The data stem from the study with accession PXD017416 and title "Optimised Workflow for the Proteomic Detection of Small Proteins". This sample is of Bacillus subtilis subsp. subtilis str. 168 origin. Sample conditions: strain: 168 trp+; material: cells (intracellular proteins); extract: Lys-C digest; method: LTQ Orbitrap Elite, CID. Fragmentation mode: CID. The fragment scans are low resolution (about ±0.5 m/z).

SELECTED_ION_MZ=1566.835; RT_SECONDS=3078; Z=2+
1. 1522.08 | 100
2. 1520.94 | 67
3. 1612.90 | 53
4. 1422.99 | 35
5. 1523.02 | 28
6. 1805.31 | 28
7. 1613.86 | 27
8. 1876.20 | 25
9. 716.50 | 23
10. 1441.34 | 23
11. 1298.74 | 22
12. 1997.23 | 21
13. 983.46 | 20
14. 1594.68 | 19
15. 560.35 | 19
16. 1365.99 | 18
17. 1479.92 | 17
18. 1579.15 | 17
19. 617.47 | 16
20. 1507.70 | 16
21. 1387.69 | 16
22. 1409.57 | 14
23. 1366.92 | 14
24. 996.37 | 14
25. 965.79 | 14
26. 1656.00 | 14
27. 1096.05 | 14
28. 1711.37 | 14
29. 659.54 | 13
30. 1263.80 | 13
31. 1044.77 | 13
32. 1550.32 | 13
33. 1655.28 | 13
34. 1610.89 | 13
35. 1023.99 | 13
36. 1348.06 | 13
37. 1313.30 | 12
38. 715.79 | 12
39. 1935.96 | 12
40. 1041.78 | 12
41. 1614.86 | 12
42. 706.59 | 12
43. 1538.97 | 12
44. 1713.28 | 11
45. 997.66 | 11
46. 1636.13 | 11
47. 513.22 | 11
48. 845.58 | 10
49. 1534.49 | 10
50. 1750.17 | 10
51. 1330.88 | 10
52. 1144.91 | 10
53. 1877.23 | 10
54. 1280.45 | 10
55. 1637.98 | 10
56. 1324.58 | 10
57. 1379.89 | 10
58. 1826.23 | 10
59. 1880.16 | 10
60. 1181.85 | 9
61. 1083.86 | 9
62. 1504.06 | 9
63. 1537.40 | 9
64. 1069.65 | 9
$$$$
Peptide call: LVLNVGYSHPVEIVPEEGIEIE(cam)VPSQTK
Estimated confidence: outside chance
Other possibilities: LVLNVGYSHPVEIVPEEGIE(cam)IEVPSQTK - outside chance
Peaks accounted for, taking the likeliest candidate:
- y5, 560.35
- y6, 659.54
- y7, 845.58
- b9, 983.46
- y9-H2O, 1069.65
- b14, 1520.94
- y14, 1612.90
- y14 M+1, 1613.86
- b17, 1876.20
- b17 M+1, 1877.23